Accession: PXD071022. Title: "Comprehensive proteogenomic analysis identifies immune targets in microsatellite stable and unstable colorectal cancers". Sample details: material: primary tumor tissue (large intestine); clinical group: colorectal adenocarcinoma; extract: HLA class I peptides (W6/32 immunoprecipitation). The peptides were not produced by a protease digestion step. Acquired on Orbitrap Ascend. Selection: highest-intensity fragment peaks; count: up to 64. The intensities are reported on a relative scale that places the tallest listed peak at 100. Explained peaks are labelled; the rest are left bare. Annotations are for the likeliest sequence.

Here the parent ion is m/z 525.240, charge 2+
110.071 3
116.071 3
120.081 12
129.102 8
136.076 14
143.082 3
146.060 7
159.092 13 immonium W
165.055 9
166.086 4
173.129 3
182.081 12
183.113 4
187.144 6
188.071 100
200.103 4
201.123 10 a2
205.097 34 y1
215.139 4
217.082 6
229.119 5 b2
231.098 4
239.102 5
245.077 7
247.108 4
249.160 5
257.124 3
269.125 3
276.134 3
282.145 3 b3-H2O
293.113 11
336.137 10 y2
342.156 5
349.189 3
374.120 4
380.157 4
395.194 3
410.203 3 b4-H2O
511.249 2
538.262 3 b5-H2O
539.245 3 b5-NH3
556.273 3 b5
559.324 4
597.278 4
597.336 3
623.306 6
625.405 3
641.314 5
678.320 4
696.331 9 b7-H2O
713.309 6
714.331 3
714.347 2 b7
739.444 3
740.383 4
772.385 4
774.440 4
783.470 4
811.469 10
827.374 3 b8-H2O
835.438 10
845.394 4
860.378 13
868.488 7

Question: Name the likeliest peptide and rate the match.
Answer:
- EVAQQGTMW (prob. 0.99)

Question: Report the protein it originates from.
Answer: AT-rich interactive domain-containing protein 1A (ARID1A, O14497), residues 1490 to 1498.

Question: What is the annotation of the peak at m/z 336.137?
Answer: mz=336.137; ion=y2; description=the last 2 residues (MW), charge 1+